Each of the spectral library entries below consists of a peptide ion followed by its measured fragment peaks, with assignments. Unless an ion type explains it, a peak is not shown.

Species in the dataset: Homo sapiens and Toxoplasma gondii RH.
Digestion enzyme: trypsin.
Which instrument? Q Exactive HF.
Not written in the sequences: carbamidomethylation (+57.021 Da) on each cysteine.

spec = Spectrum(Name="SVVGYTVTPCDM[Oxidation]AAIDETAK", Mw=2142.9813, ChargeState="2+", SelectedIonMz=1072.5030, data=[(1574.738, 139, "y15-CH4SO"), (1537.692, 153, "y14"), (1473.686, 110, "y14-CH4SO"), (1438.625, 339, "y13"), (1374.620, 387, "y13-CH4SO"), (1337.578, 999, "y12"), (1319.576, 43, "y12-H2O"), (1273.576, 942, "y12-CH4SO"), (1240.520, 62, "y11"), (1176.522, 44, "y11-CH4SO"), (1080.485, 76, "y10"), (1016.486, 59, "y10-CH4SO"), (965.458, 127, "y9"), (818.425, 65, "y8"), (789.419, 18, "b8-H2O"), (747.398, 96, "y7"), (719.815, 31, "y13^2+"), (688.362, 27, "b7-H2O"), (676.350, 77, "y6"), (669.293, 95, "y12^2+"), (662.232, 77, "int(PCDM[Oxidation]AA)"), (637.294, 17, "y12-CH4SO^2+"), (607.308, 23, "b6"), (591.190, 17, "int(PCDM[Oxidation]A)"), (589.301, 64, "b6-H2O"), (563.270, 73, "y5"), (520.151, 16, "int(PCDM[Oxidation])"), (506.263, 15, "b5"), (488.254, 24, "b5-H2O"), (478.268, 16, "a5"), (448.242, 33, "y4"), (421.210, 24, "int(VGYT)"), (403.199, 72, "int(M[Oxidation]AAI)"), (373.120, 16, "int(PCD)"), (343.200, 28, "b4"), (325.188, 36, "b4-H2O"), (322.140, 22, "int(GYT)"), (319.199, 14, "y3"), (304.130, 32, "int(GYT-H2O)"), (268.164, 12, "b3-H2O"), (187.108, 14, "b2"), (159.113, 13, "a2")])
Match confidence: 0.99

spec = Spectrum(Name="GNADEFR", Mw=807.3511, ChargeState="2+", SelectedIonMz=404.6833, data=[(637.292, 751, "y5"), (566.256, 999, "y4"), (451.232, 612, "y3"), (433.217, 219, "y3-H2O"), (322.188, 398, "y2"), (175.119, 360, "y1"), (172.071, 107, "b2"), (158.092, 78, "y1-NH3"), (155.045, 47, "b2-NH3"), (120.081, 59, "imm F")])
Match confidence: 0.99

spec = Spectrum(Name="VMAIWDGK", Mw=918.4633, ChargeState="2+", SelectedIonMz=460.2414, data=[(820.404, 378, "y7"), (689.364, 999, "y6"), (618.323, 230, "y5"), (505.242, 819, "y4"), (487.229, 176, "y4-H2O"), (359.134, 40, "int(WDG)"), (319.162, 279, "y3"), (316.168, 59, "int(MAI)"), (231.117, 101, "b2"), (204.136, 143, "y2"), (203.122, 253, "a2"), (159.092, 82, "imm W"), (147.113, 132, "y1"), (130.087, 85, "y1-NH3"), (129.103, 137, "y1-H2O")])
Match confidence: 0.99

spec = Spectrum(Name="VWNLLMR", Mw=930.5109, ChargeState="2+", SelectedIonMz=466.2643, data=[(815.432, 95, "y6-NH3"), (646.372, 999, "y5"), (629.345, 142, "y5-NH3"), (532.330, 128, "y4"), (513.282, 18, "b4"), (419.244, 50, "y3"), (402.221, 18, "y3-NH3"), (341.217, 32, "int(NLL)"), (306.160, 31, "y2"), (289.133, 27, "y2-NH3"), (286.156, 38, "b2"), (258.163, 46, "a2"), (175.119, 90, "y1"), (159.092, 44, "imm W")])
Match confidence: 0.99

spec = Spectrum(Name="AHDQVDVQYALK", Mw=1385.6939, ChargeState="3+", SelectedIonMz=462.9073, data=[(836.451, 180, "y7"), (721.427, 219, "y6"), (666.287, 999, "b6"), (622.358, 374, "y5"), (605.335, 351, "y5-NH3"), (551.255, 207, "b5"), (534.231, 94, "b5-NH3"), (523.261, 90, "a5"), (506.228, 86, "int(DVQY)"), (494.299, 496, "y4"), (452.189, 540, "b4"), (435.167, 44, "b4-NH3"), (424.196, 96, "a4"), (363.165, 78, "int(QYA)"), (343.163, 61, "int(DQV)"), (331.235, 110, "y3"), (324.130, 194, "b3"), (306.121, 103, "b3-H2O"), (292.129, 41, "int(QY)"), (260.197, 99, "y2"), (253.093, 29, "int(HD)"), (235.108, 82, "int(YA)"), (209.104, 216, "b2"), (207.113, 97, "int(YA-CO)"), (147.113, 105, "y1"), (136.076, 101, "imm Y"), (130.087, 63, "y1-NH3"), (129.103, 195, "y1-H2O"), (110.072, 94, "imm H")])
Match confidence: 0.99

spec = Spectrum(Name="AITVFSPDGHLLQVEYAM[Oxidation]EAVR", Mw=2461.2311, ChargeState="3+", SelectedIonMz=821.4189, data=[(1437.737, 432, "y12"), (1373.744, 611, "y12-CH4SO"), (1324.654, 673, "y11"), (1260.661, 909, "y11-CH4SO"), (1211.573, 506, "y10"), (1147.573, 999, "y10-CH4SO"), (1144.564, 191, "b21^2+"), (1130.553, 162, "y20-H2O^2+"), (1083.507, 520, "y9"), (1039.505, 417, "y18^2+"), (1019.513, 494, "y9-CH4SO"), (1007.502, 288, "b10-H2O"), (984.456, 487, "y8"), (965.967, 125, "y17^2+"), (933.970, 229, "y17-CH4SO^2+"), (922.451, 686, "y16^2+"), (920.451, 652, "y8-CH4SO"), (913.458, 303, "y16-H2O^2+"), (890.455, 497, "y16-CH4SO^2+"), (855.400, 270, "y7"), (791.407, 381, "y7-CH4SO"), (692.341, 247, "y6"), (628.342, 101, "y6-CH4SO"), (621.307, 121, "y5"), (367.236, 108, "b4-H2O"), (286.177, 114, "b3"), (268.166, 202, "b3-H2O"), (185.129, 72, "b2"), (157.134, 92, "a2"), (120.081, 99, "imm F")])
Match confidence: 0.99